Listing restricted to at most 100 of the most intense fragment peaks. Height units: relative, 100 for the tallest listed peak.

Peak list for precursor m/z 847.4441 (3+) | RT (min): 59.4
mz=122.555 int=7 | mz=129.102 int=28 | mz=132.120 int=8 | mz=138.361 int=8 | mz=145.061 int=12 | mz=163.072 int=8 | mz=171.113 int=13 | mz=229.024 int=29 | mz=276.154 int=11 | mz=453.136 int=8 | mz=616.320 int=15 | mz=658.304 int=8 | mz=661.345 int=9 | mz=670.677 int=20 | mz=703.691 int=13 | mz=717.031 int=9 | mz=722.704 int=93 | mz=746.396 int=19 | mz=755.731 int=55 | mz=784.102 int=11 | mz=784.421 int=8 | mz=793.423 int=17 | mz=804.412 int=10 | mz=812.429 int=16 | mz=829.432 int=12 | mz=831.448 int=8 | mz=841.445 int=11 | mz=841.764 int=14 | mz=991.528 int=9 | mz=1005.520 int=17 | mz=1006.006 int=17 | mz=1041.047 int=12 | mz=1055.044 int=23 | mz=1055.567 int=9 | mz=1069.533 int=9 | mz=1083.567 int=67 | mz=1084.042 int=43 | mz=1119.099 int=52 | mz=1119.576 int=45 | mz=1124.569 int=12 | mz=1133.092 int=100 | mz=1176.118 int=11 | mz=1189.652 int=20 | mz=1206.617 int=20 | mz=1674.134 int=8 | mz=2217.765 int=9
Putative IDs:
  KGEEVDVARAERQHQLYVGVLGS (prob. 0.90)
Modified residues: none | Formula: C109H178N34O36 | Calculated mass: 2539.3143 Da | Backbone bonds with an ion: 8 of 22 | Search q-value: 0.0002 | Source protein: N(G),N(G)-dimethylarginine dimethylaminohydrolase 1 (DDAH1, O94760) | Protein positions: 34-56 | Neutral mass: 2539.310 Da
Peaks accounted for: y2 (163.072) | y3 (276.154) | y22 2+ (1206.617) | b6 (658.304) | b10 (1055.567) | b17 2+ (1005.520) | b18 2+ (1055.044) | b19 2+ (1083.567) | b20 2+ (1133.092) | b21 2+ (1189.652) | y2-H2O (145.061) | b20-NH3 2+ (1124.569) | precursor-H2O 3+ (841.445) | precursor-NH3 3+ (841.764)

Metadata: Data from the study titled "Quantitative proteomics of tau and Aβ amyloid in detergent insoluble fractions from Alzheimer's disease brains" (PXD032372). The sample material stems from Homo sapiens. The proteins underwent Lys-N digestion. MS/MS on Orbitrap Eclipse, fragmentation by HCD.